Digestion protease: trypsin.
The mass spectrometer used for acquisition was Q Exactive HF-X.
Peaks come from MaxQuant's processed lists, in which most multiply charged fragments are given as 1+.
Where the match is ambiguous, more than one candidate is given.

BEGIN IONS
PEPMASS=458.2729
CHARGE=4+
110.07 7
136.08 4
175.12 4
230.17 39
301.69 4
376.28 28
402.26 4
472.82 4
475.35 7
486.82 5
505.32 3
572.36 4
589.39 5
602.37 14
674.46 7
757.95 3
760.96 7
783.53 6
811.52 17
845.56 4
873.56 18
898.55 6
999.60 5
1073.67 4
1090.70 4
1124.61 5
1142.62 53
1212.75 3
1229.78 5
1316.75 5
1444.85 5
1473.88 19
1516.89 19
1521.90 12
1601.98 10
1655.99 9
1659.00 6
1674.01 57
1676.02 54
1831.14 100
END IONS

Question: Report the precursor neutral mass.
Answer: 1829.062 Da, where the mass equals 4 times (m/z − 1.00728).

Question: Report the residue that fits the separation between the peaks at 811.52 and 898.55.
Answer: Between the peaks lies a gap of 87.03, matching serine (S), for which the residue mass is 87.03.

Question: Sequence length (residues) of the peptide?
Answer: 10 amino acid residues.

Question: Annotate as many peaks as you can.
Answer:
376.28 → y1 +K(tmt)
475.35 → y2 +V
589.39 → y3 +N
674.46 → b2 +(tmt)-SK(tmt)
811.52 → b3 +H
898.55 → b4 +S
1142.62 → b6 +ED
572.36 → y3-NH3
1124.61 → b6-H2O
783.53 → a3
110.07 → immonium H
230.17 → tag ion

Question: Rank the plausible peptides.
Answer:
#1 (tmt)-SK(tmt)HSEDVNVK(tmt) [99%]

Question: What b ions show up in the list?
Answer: b2, b3, b4 and b6.

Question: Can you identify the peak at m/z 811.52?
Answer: m/z 811.52 = b3; the first 3 residues (SKH), charge 1+.

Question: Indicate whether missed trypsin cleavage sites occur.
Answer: 1 altogether: after K2.